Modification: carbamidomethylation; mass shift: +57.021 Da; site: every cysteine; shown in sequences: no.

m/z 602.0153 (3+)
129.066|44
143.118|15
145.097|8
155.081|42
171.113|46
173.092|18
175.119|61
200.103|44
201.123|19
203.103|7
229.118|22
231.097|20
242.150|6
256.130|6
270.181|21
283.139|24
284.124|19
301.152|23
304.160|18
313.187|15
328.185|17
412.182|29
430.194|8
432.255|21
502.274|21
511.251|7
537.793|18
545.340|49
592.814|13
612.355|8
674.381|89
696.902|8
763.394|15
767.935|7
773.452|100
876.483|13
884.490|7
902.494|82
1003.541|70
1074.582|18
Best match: VAVAAGTAGRPAAVPPSRR
How sure: 0.90
Other candidates: none close
Formula: C77H134N28O22; Monoisotopic mass: 1803.0227 Da; Share of listed intensity explained: 15%; Bond coverage: 5 of 18; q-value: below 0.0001
Peak identities:
175.119,y1
612.355,y5
696.902,y14^2+
767.935,y16^2+
171.113,b2
270.181,b3
143.118,a2

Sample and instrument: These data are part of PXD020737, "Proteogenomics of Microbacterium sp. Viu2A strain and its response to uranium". Sampled organism(s): Microbacterium sp. Sample details: strain: Viu2A. The digestion used trypsin. Spectrometer: Q Exactive HF.